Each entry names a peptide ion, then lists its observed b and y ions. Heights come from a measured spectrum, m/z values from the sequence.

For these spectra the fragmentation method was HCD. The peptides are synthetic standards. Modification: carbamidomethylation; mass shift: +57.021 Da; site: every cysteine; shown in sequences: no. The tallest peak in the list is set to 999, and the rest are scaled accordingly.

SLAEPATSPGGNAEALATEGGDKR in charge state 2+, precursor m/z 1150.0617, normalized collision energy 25
175.12 22 y1
201.12 30 b2
272.16 72 b3
303.21 129 y2
401.20 78 b4
532.28 79 y5
569.29 31 b6
661.33 26 y6
670.34 44 b7
757.37 92 b8
762.37 68 y7
771.88 27 y16²⁺
815.40 38 y17²⁺
833.41 85 y8
865.92 70 y18²⁺
946.50 35 y9
949.96 999 y20²⁺
1014.49 89 y21²⁺
1017.53 46 y10
1050.00 110 y22²⁺
1146.57 23 y11
1542.75 240 y16
1629.78 79 y17
1730.83 36 y18
1898.92 35 y20

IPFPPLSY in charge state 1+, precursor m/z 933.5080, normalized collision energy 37
182.08 18 y1
211.14 291 b2
269.11 88 y2
358.21 37 b3
382.20 23 y3
455.27 88 b4
479.25 236 y4
552.32 14 b5
576.30 999 y5
665.40 6 b6
723.37 10 y6
752.43 2 b7
820.42 6 y7

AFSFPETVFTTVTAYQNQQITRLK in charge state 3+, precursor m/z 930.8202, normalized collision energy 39
147.11 147 y1
219.11 999 b2
306.14 577 b3
416.30 111 y3
517.35 301 y4
630.43 176 y5
732.40 76 y12²⁺
758.49 117 y6
886.55 114 y7
1000.59 384 y8
1128.65 310 y9
1291.71 391 y10
1362.75 304 y11
1463.80 641 y12
1562.86 175 y13
1663.91 232 y14
1764.96 188 y15
1912.03 128 y16

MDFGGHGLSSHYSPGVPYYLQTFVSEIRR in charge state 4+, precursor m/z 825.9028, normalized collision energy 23
175.12 64 y1
222.66 32 y3²⁺
247.07 168 b2
394.14 29 b3
557.97 33 y13³⁺
563.74 375 b11²⁺
642.35 173 y16³⁺
645.27 370 b12²⁺
688.79 641 b13²⁺
702.27 21 b7
706.39 17 y11²⁺
737.31 26 b14²⁺
765.83 46 b15²⁺
771.40 26 y19³⁺
787.92 33 y12²⁺
800.41 31 y20³⁺
815.35 201 b8
815.36 201 b16²⁺
829.42 60 y21³⁺
836.45 539 y13²⁺
885.98 36 y14²⁺
886.12 126 y23³⁺
914.49 117 y15²⁺
931.81 112 y24³⁺
950.82 59 y25³⁺
963.02 999 y16²⁺
969.82 183 y26³⁺
989.41 27 b10
1006.53 697 y17²⁺
1018.85 174 y27³⁺
1057.19 105 y28³⁺
1088.07 252 y18²⁺
1126.47 62 b11
1156.59 19 y19²⁺
1376.57 24 b13

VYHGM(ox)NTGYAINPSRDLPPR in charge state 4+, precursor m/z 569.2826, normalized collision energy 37
175.12 460 y1
272.17 101 y2
299.17 67 y5²⁺
369.22 265 y3
400.20 138 b3
420.74 62 y7²⁺
457.22 122 b4
469.26 487 y8²⁺
482.31 876 y4
526.29 567 y9²⁺
582.83 649 y10²⁺
597.34 83 y5
618.35 999 y11²⁺
699.88 432 y12²⁺
728.39 599 y13²⁺
778.91 77 y14²⁺
876.37 107 b8

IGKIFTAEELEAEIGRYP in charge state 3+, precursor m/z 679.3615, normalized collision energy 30
116.07 288 y1
279.13 129 y2
299.21 88 b3
303.17 60 y5²⁺
412.29 112 b4
430.75 41 b8²⁺
435.24 88 y3
492.26 999 y4
495.27 196 b9²⁺
559.36 110 b5
605.34 745 y5
616.33 80 b11²⁺
660.41 68 b6
716.37 94 b13²⁺
731.45 103 b7
734.38 628 y6
805.42 779 y7
860.49 198 b8
879.48 130 b16²⁺
934.46 476 y8
961.01 99 b17²⁺
962.00 70 y17²⁺
989.53 423 b9
1047.55 74 y9
1102.61 114 b10
1231.66 73 b11
1431.74 47 b13

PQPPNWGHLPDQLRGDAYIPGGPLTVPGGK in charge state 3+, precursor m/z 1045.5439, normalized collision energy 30
147.11 15 y1
204.13 42 y2
226.12 295 b2
261.16 49 y3
323.17 15 b3
358.21 999 y4
457.28 78 y5
534.27 8 b5
558.32 40 y6
720.35 21 b6
768.46 20 y8
777.37 9 b7
904.95 13 b16²⁺
914.43 22 b8
948.52 54 y19²⁺
979.56 161 y11
1022.00 35 b18²⁺
1027.51 52 b9
1054.56 78 y21²⁺
1078.54 126 b19²⁺
1111.10 13 y22²⁺
1155.57 13 b21²⁺
1179.63 19 y23²⁺
1184.09 41 b22²⁺
1208.14 29 y24²⁺
1239.59 17 b11
1301.18 15 y25²⁺
1326.74 24 y14
1339.68 29 b25²⁺
1358.20 14 y26²⁺
1406.73 41 y27²⁺
1455.26 154 y28²⁺

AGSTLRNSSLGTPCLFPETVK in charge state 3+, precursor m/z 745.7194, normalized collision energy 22
129.07 3 b2
147.11 21 y1
216.10 6 b3
246.18 9 y2
347.23 12 y3
394.21 5 b8²⁺
430.23 6 b5
437.72 15 b9²⁺
494.26 31 b10²⁺
497.26 5 y8²⁺
522.78 65 b11²⁺
545.78 999 y9²⁺
573.30 259 b12²⁺
586.33 9 b6
596.31 70 y10²⁺
621.83 16 b13²⁺
624.82 6 y11²⁺
681.36 13 y12²⁺
700.37 7 b7
701.84 21 b14²⁺
720.39 110 y6
758.38 29 b15²⁺
787.41 13 b8
831.92 22 b16²⁺
833.48 63 y7
874.44 42 b9
987.52 71 b10
993.51 46 y8
995.49 14 b19²⁺
1044.54 43 b11
1090.56 324 y9
1145.59 279 b12
1191.61 11 y10
1248.63 30 y11

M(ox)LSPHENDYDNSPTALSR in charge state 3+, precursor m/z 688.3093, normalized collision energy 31
175.12 81 y1
261.13 193 b2
262.15 102 y2
322.69 278 y6²⁺
348.16 44 b3
375.24 92 y3
446.27 180 y4
470.70 68 b8²⁺
547.32 279 y5
582.27 32 b5
609.74 49 b10²⁺
644.37 999 y6
666.76 14 b11²⁺
710.28 35 b12²⁺
711.31 44 b6
731.40 187 y7
809.86 39 y14²⁺
825.36 25 b7
845.45 157 y8
858.38 22 y15²⁺
940.38 145 b8
960.47 107 y9
1103.45 44 b9
1123.54 17 y10
1218.47 71 b10
1332.52 16 b11
1352.61 15 y12
1419.55 14 b12

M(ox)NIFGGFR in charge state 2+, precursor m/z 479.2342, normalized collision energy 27
175.12 36 y1
262.09 366 b2
292.15 8 y5²⁺
322.19 13 y2
348.70 6 y6²⁺
375.17 404 b3
379.21 59 y3
436.23 493 y4
522.24 13 b4
579.26 3 b5
583.30 999 y5
636.28 1 b6
696.38 246 y6
810.43 80 y7

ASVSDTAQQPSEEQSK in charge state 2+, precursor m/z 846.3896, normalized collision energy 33
159.08 76 b2
234.14 72 y2
258.14 42 b3
345.18 69 b4
362.20 70 y3
460.20 53 b5
491.25 105 y4
561.25 44 b6
620.29 47 y5
632.29 42 b7
707.32 84 y6
760.35 67 b8
804.37 999 y7
888.41 42 b9
932.43 59 y8
1060.49 101 y9
1131.53 155 y10
1232.58 132 y11
1347.60 80 y12
1434.63 96 y13

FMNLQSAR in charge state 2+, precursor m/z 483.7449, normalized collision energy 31
175.12 84 y1
246.16 28 y2
279.12 121 b2
287.67 7 y5²⁺
333.19 148 y3
344.69 7 y6²⁺
393.16 98 b3
410.21 13 y7²⁺
461.25 251 y4
506.24 14 b4
574.33 234 y5
688.37 999 y6
819.41 211 y7

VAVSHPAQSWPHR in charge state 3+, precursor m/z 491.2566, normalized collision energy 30
171.11 297 b2
175.12 271 y1
205.12 45 y3²⁺
409.23 565 y3
439.23 112 b9²⁺
441.22 51 y7²⁺
489.75 229 y8²⁺
558.28 294 y9²⁺
595.31 61 y4
601.79 146 y10²⁺
651.33 378 y11²⁺
682.34 177 y5
686.85 772 y12²⁺
790.42 45 b8
810.40 118 y6
877.45 118 b9
881.44 118 y7
978.49 999 y8